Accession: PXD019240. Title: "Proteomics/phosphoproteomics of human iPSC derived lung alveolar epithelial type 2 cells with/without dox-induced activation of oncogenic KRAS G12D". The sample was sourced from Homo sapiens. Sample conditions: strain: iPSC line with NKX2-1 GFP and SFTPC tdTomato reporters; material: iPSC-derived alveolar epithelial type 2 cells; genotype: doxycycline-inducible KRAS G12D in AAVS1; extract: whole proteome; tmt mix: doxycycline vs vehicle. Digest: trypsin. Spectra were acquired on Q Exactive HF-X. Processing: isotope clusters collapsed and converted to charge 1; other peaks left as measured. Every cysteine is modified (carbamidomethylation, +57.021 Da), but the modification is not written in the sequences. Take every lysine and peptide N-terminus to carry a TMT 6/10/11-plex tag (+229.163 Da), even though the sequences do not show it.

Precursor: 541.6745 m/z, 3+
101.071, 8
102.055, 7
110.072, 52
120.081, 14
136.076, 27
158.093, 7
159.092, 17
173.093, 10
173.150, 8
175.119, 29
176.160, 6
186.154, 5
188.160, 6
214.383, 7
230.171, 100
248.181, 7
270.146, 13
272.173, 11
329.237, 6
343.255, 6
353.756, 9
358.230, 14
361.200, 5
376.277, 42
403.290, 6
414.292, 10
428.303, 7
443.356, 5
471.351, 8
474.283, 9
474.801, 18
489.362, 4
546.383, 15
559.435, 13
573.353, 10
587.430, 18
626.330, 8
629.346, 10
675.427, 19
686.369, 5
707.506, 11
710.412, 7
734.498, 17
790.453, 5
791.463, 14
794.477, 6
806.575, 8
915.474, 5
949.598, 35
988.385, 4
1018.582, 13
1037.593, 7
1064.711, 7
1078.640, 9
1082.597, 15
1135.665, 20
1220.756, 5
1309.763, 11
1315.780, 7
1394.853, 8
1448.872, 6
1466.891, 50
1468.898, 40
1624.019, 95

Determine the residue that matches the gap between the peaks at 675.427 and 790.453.
gap=115.026; residue=aspartate (D); residue mass=115.027

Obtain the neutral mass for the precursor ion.
Applying (m/z − 1.00728) × 3 yields 1622.002 Da.

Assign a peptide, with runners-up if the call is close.
KFVDEGIK (prob. 0.99)

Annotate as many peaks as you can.
y1 +K = 376.277; y2 +I = 489.362; y3 +G = 546.383; y4 +E = 675.427; y5 +D = 790.453; b1 +K = 587.430; b2 +F = 734.498; b4^2 +VD = 474.801; y2-18 = 471.351; y7-18 = 1018.582; a1 = 559.435; immonium E = 102.055; immonium F = 120.081; whole tag = 230.171

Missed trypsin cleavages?
Uncut after K1; total 1.

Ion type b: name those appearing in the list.
b1, b2 and b4.

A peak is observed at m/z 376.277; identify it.
m/z 376.277 corresponds to y1, i.e. the last residue (K), charge 1+.